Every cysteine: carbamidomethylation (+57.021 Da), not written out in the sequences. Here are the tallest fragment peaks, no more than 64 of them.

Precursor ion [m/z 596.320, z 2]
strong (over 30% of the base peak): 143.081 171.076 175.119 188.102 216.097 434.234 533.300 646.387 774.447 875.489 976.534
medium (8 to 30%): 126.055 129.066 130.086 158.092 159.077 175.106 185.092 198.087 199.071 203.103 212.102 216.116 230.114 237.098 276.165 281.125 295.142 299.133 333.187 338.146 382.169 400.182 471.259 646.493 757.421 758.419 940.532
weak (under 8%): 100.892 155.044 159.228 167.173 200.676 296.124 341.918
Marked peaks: y1+ (175.119) | y2+ (276.165) | y3+ (333.187) | y4+ (434.234) | y5+ (533.300) | y6+ (646.387) | y7+ (774.447) | y8+ (875.489) | y9+ (976.534) | b2+ (216.097) | y1-NH3+ (158.092) | y7-NH3+ (757.421) | b2-H2O+ (198.087) | b2-NH3+ (199.071) | b3-H2O+ (299.133) | b4-H2O+ (400.182) | a2+ (188.102) | internal-TG (159.077) | internal-TT-CO (175.106) | internal-TT-H2O (185.092) | internal-TT (203.103) | internal-TQ-H2O (212.102) | internal-TQ (230.114)
Interpretation: NTTTQLVTGTR
How sure: 99%
Also possible: none close
Modified residues: none; Calculated monoisotopic mass: 1190.6255 Da; Bond coverage: 9 of 10; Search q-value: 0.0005; Order not fixed by the main ion series: N1-T2

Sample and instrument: The digesting enzyme was trypsin. Acquired on Q Exactive with HCD.